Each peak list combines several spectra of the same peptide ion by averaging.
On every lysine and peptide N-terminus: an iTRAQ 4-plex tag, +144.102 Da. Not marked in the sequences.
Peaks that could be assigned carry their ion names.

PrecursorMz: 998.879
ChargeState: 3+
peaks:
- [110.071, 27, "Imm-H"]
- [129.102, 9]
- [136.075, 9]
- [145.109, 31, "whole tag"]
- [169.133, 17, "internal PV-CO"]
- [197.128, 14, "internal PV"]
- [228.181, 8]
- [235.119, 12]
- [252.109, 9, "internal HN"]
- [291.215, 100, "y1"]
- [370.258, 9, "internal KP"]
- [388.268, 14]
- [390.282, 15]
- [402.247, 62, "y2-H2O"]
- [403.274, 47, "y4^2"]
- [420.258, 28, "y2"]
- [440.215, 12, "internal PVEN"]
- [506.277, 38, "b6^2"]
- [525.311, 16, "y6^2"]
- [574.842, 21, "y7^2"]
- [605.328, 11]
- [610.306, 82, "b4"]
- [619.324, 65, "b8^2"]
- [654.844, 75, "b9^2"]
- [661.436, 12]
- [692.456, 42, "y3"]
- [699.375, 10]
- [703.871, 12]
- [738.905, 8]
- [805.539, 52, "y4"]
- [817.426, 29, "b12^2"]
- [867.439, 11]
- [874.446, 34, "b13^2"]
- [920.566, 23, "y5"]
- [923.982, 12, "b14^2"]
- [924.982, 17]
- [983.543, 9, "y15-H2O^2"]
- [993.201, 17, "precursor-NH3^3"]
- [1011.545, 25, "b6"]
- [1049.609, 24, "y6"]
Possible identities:
1. VHNDEKPEAPVENVVEDLKEK [0.99]
PTMs: only the fixed ones
Formula: C120[13C]12H216N32[15N]4O42

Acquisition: The origin of the sample is Plasmodium falciparum. Fragmentation = HCD.